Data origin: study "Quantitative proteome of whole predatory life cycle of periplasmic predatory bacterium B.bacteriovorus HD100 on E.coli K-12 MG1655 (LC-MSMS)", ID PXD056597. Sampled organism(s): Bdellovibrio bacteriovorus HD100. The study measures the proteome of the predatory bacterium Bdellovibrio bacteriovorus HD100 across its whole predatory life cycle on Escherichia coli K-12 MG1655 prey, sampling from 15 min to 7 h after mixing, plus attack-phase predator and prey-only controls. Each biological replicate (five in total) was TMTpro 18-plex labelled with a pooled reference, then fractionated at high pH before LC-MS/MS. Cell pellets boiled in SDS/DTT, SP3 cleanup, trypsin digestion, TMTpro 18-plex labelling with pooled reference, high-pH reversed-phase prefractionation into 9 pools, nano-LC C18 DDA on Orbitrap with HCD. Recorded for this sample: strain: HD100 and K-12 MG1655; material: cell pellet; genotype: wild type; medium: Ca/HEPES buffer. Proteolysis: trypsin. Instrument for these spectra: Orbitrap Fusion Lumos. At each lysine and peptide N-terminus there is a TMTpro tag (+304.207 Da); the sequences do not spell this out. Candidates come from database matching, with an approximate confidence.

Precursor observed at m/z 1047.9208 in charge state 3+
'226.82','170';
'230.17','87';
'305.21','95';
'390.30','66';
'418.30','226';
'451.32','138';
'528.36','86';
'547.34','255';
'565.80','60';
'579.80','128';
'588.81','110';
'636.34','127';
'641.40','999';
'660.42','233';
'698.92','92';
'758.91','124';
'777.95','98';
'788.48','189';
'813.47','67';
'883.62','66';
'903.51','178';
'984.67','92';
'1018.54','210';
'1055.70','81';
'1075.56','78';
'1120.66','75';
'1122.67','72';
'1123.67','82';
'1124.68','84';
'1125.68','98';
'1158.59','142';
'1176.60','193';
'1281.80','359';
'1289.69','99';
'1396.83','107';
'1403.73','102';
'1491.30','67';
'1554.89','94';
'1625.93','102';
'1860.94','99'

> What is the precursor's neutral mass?
First m/z − 1.00728, then × 3: 3140.741 Da.

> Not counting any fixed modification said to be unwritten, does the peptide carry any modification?
No.

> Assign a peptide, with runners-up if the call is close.
- IEIQDDGTINIASADPEATKK 0.99

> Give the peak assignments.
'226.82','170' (?);
'230.17','87' (?);
'305.21','95' (whole tag);
'390.30','66' (a1+);
'418.30','226' (b1+);
'451.32','138' (y1+);
'528.36','86' (y4++);
'547.34','255' (b2+);
'565.80','60' (?);
'579.80','128' (?);
'588.81','110' (?);
'636.34','127' (?);
'641.40','999' (y6++);
'660.42','233' (b3+);
'698.92','92' (y7++);
'758.91','124' (?);
'777.95','98' (y9++);
'788.48','189' (b4+);
'813.47','67' (y10++);
'883.62','66' (y2+);
'903.51','178' (b5+);
'984.67','92' (y3+);
'1018.54','210' (b6+);
'1055.70','81' (y4+);
'1075.56','78' (b7+);
'1120.66','75' (?);
'1122.67','72' (?);
'1123.67','82' (?);
'1124.68','84' (?);
'1125.68','98' (?);
'1158.59','142' (b8-H2O+);
'1176.60','193' (b8+);
'1281.80','359' (y6+);
'1289.69','99' (b9+);
'1396.83','107' (y7+);
'1403.73','102' (b10+);
'1491.30','67' (?);
'1554.89','94' (y9+);
'1625.93','102' (y10+);
'1860.94','99' (b15+)

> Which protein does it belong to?
Polyribonucleotide nucleotidyltransferase (pnp, Q6MMS2), residues 590 to 610.